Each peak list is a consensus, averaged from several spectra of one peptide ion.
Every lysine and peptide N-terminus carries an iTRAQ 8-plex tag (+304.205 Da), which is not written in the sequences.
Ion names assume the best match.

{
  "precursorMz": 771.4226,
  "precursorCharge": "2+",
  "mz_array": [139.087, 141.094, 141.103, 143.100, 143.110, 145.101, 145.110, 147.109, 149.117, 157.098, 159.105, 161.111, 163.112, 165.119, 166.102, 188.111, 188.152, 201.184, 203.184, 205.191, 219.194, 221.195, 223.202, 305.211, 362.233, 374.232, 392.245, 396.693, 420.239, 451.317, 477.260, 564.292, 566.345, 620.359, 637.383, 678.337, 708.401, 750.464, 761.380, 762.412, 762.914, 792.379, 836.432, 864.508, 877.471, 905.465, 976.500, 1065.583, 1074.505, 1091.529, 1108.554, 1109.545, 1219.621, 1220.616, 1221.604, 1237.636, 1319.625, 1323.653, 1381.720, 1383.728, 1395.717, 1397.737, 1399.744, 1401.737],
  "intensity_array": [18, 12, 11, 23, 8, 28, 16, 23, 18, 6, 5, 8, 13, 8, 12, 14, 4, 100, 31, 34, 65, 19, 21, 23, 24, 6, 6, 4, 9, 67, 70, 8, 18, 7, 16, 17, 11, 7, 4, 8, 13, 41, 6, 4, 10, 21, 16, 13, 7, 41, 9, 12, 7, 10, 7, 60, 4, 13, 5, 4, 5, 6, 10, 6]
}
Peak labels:
451.317 y(1)
566.345 y(2)
637.383 y(3)
750.464 y(4)
864.508 y(5)
1065.583 y(7)
362.233 b(1)
477.260 b(2)
564.292 b(3)
678.337 b(4)
792.379 b(5)
905.465 b(6)
976.500 b(7)
1091.529 b(8)
620.359 y(3)-NH3
1074.505 b(8)-NH3
877.471 a(6)
762.412 parent-H2O++
762.914 parent-NH3++
305.211 intact tag
Best match: GDSNNLADK
Posterior probability: 99%
Elemental formula: C50[13C]14H108N18[15N]2O23 | Monoisotopic mass: 1540.8307 Da | Protein match: Alanine--tRNA ligase (alaS, P00957) | Position in protein: 723-731 | Protein's organism: Escherichia coli | Order taken from the database: none

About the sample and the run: Sample: Escherichia coli. Spectra were acquired by HCD fragmentation.